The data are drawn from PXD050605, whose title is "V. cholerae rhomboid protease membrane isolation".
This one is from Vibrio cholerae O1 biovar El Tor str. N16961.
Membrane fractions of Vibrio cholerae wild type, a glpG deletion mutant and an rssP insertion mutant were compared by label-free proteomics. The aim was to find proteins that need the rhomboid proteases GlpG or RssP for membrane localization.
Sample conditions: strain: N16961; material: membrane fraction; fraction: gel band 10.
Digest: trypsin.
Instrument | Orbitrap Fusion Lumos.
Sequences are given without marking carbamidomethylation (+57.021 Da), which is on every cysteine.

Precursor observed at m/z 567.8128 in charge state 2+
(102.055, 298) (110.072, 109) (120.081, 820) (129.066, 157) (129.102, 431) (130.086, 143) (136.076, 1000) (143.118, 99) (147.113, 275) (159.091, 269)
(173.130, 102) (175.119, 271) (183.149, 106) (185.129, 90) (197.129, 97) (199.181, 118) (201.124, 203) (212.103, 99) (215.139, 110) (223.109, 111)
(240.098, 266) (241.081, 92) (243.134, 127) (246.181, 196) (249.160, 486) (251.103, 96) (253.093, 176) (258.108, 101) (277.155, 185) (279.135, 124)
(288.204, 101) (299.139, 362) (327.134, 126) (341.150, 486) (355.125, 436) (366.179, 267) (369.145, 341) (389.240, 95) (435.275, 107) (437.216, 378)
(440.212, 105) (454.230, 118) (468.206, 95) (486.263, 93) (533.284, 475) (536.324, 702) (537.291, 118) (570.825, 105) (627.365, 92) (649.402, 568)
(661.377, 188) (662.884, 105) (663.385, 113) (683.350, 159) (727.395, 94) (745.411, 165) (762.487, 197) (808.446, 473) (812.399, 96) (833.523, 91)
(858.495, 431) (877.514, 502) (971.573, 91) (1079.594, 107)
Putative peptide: EQDLITFLR (99%)
Formula: C51H83N13O16 | Calculated mass: 1133.6081 Da | Cleavages seen: 7 of 8 | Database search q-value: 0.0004 | Organism: Vibrio cholerae | Observed mass: 1133.611 Da | Residues the ladder does not order: E1-Q2
Fragment annotation: 175.119 = y1 | 288.204 = y2 | 435.275 = y3 | 536.324 = y4 | 649.402 = y5 | 762.487 = y6 | 877.514 = y7 | 258.108 = b2 | 240.098 = b2-H2O | 241.081 = b2-NH3 | 355.125 = b3-H2O | 468.206 = b4-H2O | 102.055 = a1 | 120.081 = imm(F)